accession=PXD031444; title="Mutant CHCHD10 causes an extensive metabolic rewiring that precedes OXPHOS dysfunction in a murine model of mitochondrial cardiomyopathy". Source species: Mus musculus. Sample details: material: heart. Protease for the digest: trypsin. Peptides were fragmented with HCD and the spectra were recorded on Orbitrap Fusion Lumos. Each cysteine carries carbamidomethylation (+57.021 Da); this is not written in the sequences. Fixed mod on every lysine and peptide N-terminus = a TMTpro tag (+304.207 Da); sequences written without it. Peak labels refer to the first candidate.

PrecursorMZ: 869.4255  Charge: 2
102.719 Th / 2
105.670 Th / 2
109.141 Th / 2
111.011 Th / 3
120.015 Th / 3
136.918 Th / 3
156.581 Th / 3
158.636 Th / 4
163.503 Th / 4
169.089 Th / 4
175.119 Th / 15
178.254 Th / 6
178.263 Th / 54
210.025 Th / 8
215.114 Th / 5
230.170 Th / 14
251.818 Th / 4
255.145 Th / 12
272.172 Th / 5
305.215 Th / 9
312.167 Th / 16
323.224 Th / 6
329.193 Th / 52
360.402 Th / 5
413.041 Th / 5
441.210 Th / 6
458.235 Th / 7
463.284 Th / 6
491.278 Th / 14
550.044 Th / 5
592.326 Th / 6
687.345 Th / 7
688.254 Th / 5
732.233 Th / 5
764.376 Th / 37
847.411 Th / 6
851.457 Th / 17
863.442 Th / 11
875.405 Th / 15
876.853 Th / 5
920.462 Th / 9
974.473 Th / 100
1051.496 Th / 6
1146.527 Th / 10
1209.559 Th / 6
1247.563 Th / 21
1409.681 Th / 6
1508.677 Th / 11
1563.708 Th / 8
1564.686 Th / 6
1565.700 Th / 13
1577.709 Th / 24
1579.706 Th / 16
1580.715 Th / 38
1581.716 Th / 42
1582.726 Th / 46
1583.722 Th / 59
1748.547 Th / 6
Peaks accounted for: 175.119 is y1, 272.172 is y2, 329.193 is y3, 458.235 is y4, 687.345 is y7, 875.405 is y9, 974.473 is y10, 1146.527 is y12, 1247.563 is y13, 491.278 is b2, 592.326 is b3, 764.376 is b5, 863.442 is b6, 920.462 is b7, 1051.496 is b8, 255.145 is y2-NH3, 312.167 is y3-NH3, 441.210 is y4-NH3, 463.284 is a2, 305.215 is cleaved tag
Likeliest peptide: GETGDVGMTGAEGPR, 0.99
PTMs: only the fixed ones | Formula: C64[13C]7H117N19[15N]2O27S | Calculated monoisotopic mass: 1736.8324 Da | Bonds covered: 10 of 14 | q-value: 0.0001 | Neutral mass: 1736.836 Da